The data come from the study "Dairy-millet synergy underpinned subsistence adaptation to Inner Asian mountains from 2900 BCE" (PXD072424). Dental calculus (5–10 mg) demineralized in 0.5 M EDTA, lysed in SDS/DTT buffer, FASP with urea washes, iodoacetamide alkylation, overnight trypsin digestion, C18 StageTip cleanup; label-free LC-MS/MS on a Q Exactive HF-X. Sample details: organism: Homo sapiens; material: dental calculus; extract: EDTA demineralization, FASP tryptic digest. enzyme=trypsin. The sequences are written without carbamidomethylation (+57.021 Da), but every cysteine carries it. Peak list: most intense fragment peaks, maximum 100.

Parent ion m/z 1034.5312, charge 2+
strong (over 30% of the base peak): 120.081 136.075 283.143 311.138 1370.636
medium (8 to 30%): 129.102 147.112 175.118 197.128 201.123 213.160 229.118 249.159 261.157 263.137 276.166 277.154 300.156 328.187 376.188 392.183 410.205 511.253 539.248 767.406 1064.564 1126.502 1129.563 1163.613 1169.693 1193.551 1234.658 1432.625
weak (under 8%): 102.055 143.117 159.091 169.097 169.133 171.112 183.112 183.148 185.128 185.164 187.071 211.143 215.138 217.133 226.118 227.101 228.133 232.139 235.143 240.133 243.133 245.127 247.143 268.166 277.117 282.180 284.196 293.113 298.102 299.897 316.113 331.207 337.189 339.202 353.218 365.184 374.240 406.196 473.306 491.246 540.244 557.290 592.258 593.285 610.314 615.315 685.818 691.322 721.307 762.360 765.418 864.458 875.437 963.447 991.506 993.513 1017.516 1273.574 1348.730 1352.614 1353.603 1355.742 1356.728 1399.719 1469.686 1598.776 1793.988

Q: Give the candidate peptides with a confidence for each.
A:
  YLEGEEIAVAEVYEVLNK (confidence 0.99)

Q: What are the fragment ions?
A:
- imm Y, 136.075
- a2, 249.159
- y11, 1234.658
- y1-H2O, 129.102
- y9, 1064.564
- b2, 277.154
- y2, 261.157
- y1, 147.112
- y10, 1163.613
- y6, 765.418
- y3, 374.240
- b5, 592.258
- imm E, 102.055
- y4, 473.306
- b3, 406.196
- b6, 721.307
- y8, 993.513

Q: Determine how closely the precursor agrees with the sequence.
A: Taking 1034.5279 as the calculated m/z, the error equals +3.2 ppm.

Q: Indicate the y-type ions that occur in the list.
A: y1, y2, y3, y4, y6, y8, y9, y10 and y11.

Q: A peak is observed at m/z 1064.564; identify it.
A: The ion y9 accounts for m/z 1064.564: the last 9 residues (AEVYEVLNK), charge 1+.

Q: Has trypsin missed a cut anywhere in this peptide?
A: None present.